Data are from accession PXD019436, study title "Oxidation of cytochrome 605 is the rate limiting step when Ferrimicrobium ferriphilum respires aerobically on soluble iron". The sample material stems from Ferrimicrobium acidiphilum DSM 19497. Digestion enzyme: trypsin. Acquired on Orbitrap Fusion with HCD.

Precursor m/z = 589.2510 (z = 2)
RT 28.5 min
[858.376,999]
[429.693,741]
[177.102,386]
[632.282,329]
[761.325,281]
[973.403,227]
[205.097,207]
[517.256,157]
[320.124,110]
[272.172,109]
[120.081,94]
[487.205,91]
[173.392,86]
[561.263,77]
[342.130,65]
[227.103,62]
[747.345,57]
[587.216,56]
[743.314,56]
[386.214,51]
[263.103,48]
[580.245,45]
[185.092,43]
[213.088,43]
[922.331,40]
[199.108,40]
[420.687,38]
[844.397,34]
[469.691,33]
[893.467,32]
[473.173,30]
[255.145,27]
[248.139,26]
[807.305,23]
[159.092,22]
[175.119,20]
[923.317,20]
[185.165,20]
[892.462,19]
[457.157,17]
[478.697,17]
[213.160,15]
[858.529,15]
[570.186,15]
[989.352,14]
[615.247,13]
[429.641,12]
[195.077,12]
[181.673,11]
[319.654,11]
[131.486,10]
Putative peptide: GFDPEDMNPR
Certainty: confident, 99%
Modifications: none; Molecular formula: C49H72N14O18S; Precursor error: +0.4 ppm; Backbone bonds with an ion: 8 of 9; Protein match: Beta-ketoadipyl-CoA thiolase (pcaF2, A0A0D8FSY7); Location: 128-137; Species: Ferrimicrobium acidiphilum; Observed mass: 1176.487 Da
Peak labels:
175.119 y1
272.172 y2
386.214 y3
517.256 y4
632.282 y5
761.325 y6
858.376 y7
429.693 y7^2+
973.403 y8
487.205 y8^2+
205.097 b2
320.124 b3
255.145 y2-17
743.314 y6-18
420.687 y7-18^2+
478.697 y8-17^2+
177.102 a2
580.245 parent-18^2+
185.092 internal DP-28
199.108 internal PE-28
213.088 internal DP
227.103 internal PE
263.103 internal FD
342.130 internal DPE
457.157 internal DPED
473.173 internal PEDM
587.216 internal PEDMN
120.081 F immonium